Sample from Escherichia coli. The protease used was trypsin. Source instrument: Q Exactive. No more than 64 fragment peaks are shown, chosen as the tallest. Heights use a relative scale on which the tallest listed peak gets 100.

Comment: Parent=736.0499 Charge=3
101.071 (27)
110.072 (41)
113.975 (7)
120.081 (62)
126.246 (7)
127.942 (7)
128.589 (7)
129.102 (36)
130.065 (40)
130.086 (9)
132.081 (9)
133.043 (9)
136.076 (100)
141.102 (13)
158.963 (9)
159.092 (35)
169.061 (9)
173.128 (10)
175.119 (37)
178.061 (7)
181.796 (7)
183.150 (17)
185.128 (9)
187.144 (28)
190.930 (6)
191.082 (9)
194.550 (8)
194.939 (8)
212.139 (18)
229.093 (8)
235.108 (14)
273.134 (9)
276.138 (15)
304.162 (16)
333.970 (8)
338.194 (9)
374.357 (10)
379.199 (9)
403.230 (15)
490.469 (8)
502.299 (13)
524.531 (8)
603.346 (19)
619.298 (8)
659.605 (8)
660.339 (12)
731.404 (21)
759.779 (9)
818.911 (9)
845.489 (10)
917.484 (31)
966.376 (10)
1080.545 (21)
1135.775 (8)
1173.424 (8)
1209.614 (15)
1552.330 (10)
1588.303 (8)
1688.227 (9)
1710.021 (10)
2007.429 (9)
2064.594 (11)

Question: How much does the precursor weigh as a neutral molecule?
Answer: From (m/z − 1.00728) × 3 we get 2205.128 Da.

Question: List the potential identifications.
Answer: M[Oxidation]KPLSSPLQQYWQTVVER (prob. 0.99)

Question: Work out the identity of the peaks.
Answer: 101.071 Imm-Q | 136.076 Imm-Y | 159.092 Imm-W | 175.119 y1 | 212.139 b2-CH4SO | 276.138 b2 | 304.162 y2 | 379.199 b7 2+ | 403.230 y3 | 502.299 y4 | 603.346 y5 | 660.339 b6 | 731.404 y6 | 917.484 y7 | 1080.545 y8

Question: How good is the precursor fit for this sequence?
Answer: With a calculated m/z of 736.0490, the error comes to +1.2 ppm.

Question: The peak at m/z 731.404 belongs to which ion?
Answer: The peak at m/z 731.404 belongs to y6, i.e. the last 6 residues (QTVVER), charge 1+.

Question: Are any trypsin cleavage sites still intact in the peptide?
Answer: No.

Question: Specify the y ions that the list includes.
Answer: y1, y2, y3, y4, y5, y6, y7 and y8.